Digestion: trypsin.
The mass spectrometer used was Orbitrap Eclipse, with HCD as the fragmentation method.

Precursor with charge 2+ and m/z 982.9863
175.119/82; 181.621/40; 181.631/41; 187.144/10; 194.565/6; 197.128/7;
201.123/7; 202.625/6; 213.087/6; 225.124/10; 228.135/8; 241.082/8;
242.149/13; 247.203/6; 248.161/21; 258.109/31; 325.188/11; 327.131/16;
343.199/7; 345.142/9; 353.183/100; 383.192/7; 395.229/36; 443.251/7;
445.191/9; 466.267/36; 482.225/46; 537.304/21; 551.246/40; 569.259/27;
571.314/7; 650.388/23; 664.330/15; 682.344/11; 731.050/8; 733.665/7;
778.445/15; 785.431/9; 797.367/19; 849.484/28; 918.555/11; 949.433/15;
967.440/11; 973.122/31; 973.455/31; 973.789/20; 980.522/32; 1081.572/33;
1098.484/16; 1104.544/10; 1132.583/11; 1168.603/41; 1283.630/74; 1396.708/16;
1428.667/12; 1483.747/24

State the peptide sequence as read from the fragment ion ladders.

Precursor record: m/z 982.9863 | charge 2+ | neutral mass 1963.958 Da.

Starting from water plus a proton (19.018), the y series reads from the C-terminus:
y2 248.161: +229.143 = maybe K + T; order not shown
y3 395.229: +147.068 = F
y4 466.267: +71.038 = A
y5 537.304: +71.037 = A
y6 650.388: +113.084 = L/I
y7 778.445: +128.057 = Q
y8 849.484: +71.039 = A
y9 980.522: +131.038 = M
y10 1081.572: +101.050 = T
y11 1168.603: +87.031 = S
y12 1283.630: +115.027 = D
y13 1396.708: +113.078 = L/I
y14 1483.747: +87.039 = S
The whole peptide (MH+) lies 481.22 above the last y ion, matching residues left unassigned

We read the b series from the N-terminus, starting from a proton (1.007):
b ion 225.124: +224.117 = residues left unassigned
b ion 353.183: +128.059 = Q
b ion 482.225: +129.042 = E
b ion 569.259: +87.034 = S
b ion 682.344: +113.085 = L/I
b ion 797.367: +115.023 = D
b ion 1428.667: +631.300 = residues left unassigned

So far the sequence reads [224.117 Da]QESLDSTMAQLAAF[229.143 Da], with masses in place of the unread parts. Mass does not tell L from I, so L stands for either.

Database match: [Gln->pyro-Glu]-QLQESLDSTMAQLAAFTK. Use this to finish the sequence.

- [Gln->pyro-Glu]-QL: calculated 224.116, observed 224.117
- TK: calculated 229.143, observed 229.143
Peptide mass: 1963.956 Da (calculated).

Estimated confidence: 99%
What each peak is:
- a2, 197.128
- internal-SL, 201.123
- b2, 225.124
- internal-LQ, 242.149
- y2, 248.161
- internal-QE, 258.109
- a3, 325.188
- internal-QES-H2O, 327.131
- internal-QES, 345.142
- b3, 353.183
- y3, 395.229
- internal-ESLD, 445.191
- y4, 466.267
- b4, 482.225
- y5, 537.304
- b5-H2O, 551.246
- b5, 569.259
- y6, 650.388
- b6-H2O, 664.330
- b6, 682.344
- y7, 778.445
- b7, 797.367
- y8, 849.484
- b9-H2O, 967.440
- y9, 980.522
- y10, 1081.572
- b10-H2O, 1098.484
- y11, 1168.603
- y12, 1283.630
- y13, 1396.708
- b13, 1428.667
- y14, 1483.747